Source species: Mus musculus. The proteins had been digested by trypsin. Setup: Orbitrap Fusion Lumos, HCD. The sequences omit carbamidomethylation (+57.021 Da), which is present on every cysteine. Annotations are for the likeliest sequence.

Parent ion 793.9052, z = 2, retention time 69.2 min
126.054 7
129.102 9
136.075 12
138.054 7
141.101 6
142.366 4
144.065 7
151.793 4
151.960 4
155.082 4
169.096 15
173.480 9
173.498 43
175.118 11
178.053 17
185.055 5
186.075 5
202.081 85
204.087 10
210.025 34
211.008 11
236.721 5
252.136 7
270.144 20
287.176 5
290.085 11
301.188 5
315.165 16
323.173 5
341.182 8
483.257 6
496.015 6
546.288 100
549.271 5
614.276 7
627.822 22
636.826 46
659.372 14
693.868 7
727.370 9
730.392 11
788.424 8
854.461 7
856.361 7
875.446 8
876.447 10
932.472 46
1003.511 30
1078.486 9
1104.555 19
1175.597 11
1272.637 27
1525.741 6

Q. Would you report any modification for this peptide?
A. No, none.

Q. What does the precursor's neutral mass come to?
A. From (m/z − 1.00728) × 2 we get 1585.796 Da.

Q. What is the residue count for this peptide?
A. It has 17 residues.

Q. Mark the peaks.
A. 129.10 [y(1)-H2O] | 141.10 [PA-CO internal] | 155.08 [PG internal] | 169.10 [PA internal] | 185.06 [b(2)-NH3] | 202.08 [b(2)] | 252.14 [PAT-H2O internal] | 270.14 [PAT internal] | 287.18 [a(3)] | 315.17 [b(3)] | 341.18 [PATA internal] | 483.26 [b(5)] | 546.29 [y(6)] | 627.82 [y(14)-H2O^2] | 636.83 [y(14)^2] | 659.37 [y(7)] | 788.42 [y(8)] | 875.45 [y(9)] | 932.47 [y(10)] | 1003.51 [y(11)] | 1104.56 [y(12)] | 1175.60 [y(13)] | 1272.64 [y(14)]

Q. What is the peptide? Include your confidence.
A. SNLPATAGSEIPGGSTK, probability 99%